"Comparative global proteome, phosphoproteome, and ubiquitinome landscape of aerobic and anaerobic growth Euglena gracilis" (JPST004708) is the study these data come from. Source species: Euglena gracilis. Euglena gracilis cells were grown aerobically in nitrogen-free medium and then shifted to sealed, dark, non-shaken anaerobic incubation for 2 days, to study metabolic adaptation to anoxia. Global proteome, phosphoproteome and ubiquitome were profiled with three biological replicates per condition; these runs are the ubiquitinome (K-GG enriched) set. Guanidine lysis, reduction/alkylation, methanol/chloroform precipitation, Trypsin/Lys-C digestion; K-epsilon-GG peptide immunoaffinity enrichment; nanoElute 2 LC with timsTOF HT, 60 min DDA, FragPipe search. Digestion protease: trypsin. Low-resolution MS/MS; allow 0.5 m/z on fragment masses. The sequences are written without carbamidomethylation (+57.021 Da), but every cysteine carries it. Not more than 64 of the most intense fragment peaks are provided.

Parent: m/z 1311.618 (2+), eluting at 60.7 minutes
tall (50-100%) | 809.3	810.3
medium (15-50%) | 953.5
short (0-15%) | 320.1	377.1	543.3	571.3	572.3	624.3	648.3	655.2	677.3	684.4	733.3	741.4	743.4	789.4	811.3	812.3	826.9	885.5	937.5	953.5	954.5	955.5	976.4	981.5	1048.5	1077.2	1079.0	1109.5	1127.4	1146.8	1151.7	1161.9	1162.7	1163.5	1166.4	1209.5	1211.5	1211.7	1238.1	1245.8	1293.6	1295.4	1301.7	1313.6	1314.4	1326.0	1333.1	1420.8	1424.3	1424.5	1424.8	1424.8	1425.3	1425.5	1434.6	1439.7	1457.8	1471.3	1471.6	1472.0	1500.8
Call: unassigned
Neutral mass: 2621.221 Da